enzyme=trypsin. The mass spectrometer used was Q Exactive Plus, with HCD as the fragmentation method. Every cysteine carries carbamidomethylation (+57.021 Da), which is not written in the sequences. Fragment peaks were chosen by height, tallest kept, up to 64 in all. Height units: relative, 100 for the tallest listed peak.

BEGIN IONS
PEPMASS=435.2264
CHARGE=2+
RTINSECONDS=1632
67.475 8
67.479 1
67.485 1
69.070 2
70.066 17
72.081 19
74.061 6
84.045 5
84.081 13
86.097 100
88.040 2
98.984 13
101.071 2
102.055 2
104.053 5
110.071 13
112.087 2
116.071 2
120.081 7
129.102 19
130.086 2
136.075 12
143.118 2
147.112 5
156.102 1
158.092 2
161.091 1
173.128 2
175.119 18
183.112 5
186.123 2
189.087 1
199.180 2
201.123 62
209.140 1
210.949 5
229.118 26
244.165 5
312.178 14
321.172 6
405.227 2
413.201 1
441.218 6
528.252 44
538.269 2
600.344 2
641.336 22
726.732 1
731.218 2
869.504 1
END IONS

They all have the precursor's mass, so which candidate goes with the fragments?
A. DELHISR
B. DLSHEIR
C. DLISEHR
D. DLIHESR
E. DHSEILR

Answer: C
Ion types: b and y; matched: 1 for A, 4 for B, 7 for C, 5 for D and 1 for E.

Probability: 99%
Marked peaks: 175.12 = y1, 312.18 = y2, 441.22 = y3, 528.25 = y4, 641.34 = y5, 321.17 = y5^2, 229.12 = b2, 158.09 = y1-NH3, 88.04 = a1, 201.12 = a2, 84.05 = E-H2O immonium, 86.10 = L/I immonium, 102.06 = E immonium, 110.07 = H immonium, 112.09 = R-NH3 immonium